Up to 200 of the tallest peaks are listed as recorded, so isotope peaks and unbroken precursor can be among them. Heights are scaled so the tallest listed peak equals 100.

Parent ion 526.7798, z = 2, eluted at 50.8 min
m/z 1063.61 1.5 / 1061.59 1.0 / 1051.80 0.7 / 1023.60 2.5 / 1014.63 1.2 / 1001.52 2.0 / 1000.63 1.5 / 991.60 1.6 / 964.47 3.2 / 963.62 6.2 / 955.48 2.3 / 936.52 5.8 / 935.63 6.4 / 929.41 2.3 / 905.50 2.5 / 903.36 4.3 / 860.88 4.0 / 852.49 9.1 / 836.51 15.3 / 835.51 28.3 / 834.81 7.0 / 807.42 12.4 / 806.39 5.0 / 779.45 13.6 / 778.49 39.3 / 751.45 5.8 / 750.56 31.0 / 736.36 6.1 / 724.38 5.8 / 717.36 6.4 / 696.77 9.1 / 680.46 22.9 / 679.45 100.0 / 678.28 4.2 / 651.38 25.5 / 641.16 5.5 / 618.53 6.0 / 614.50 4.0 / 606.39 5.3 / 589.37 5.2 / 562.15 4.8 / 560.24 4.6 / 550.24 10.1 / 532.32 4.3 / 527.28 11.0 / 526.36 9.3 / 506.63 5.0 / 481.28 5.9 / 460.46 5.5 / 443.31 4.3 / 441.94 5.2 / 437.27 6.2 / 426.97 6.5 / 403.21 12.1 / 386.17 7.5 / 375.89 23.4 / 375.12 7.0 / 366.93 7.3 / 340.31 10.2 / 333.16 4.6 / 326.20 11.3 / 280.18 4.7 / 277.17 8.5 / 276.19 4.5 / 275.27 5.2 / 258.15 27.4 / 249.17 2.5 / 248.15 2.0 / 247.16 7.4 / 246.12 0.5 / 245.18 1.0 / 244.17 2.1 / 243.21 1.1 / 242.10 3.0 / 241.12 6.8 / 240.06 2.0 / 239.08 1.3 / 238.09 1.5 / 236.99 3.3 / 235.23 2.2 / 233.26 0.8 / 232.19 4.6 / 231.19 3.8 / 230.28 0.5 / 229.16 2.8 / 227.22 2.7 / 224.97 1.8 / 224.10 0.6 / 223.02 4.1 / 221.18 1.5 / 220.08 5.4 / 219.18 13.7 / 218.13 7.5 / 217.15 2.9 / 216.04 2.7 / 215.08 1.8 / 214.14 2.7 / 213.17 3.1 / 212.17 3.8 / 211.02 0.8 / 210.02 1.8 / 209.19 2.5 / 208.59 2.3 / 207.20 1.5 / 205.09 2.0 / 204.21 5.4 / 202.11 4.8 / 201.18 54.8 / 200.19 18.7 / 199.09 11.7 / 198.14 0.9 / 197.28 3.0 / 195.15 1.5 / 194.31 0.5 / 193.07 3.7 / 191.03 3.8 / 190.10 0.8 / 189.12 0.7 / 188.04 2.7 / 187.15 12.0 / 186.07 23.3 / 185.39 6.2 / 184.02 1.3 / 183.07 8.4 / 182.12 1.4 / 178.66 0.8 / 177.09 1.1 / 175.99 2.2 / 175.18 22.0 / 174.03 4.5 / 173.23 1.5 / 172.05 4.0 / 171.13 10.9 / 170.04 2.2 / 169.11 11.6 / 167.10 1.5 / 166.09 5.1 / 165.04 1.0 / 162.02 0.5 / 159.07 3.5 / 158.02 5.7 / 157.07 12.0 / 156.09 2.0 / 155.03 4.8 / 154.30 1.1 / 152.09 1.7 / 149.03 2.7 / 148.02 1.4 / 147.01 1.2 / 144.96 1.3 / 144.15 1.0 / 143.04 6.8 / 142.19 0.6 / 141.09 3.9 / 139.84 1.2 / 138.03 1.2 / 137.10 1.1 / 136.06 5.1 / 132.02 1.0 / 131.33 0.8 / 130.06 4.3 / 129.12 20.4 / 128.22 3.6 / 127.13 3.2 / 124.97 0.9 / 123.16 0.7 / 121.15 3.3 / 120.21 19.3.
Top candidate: FVRFEVGQA
Match confidence: high, 99%
Modifications: none
Chemical formula: C49H73N13O13
Calculated monoisotopic mass: 1051.5451 Da
Precursor error: -0.0 ppm
Bonds covered: 8 of 8
Source protein: Elongation factor Ts (tsf, A0QVB9)
Protein's organism: Mycolicibacterium smegmatis
Measured neutral mass: 1051.545 Da
What each peak is:
| m/z | ion |
|---|---|
| 218.13 | y2 +QA |
| 275.27 | y3 +G |
| 806.39 | y7 |
| 905.50 | y8 +V |
| 247.16 | b2 +FV |
| 403.21 | b3 +R |
| 550.24 | b4 +F |
| 679.45 | b5 +E |
| 340.31 | b5^2 |
| 778.49 | b6 +V |
| 835.51 | b7 +G |
| 963.62 | b8 +Q |
| 200.19 | y2-H2O |
| 201.18 | y2-NH3 |
| 258.15 | y3-NH3 |
| 229.16 | b2-H2O |
| 386.17 | b3-NH3 |
| 532.32 | b4-H2O |
| 219.18 | a2 |
| 651.38 | a5 |
| 680.46 | b5 13C |
| 779.45 | b6 13C |
| 836.51 | b7 13C |
| 964.47 | b8 13C |

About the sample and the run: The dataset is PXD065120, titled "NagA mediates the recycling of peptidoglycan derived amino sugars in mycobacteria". The specimen is from Mycolicibacterium smegmatis. Digestion of the proteins employed trypsin. MS used: Orbitrap Fusion. Fragment tolerance: 0.5 m/z.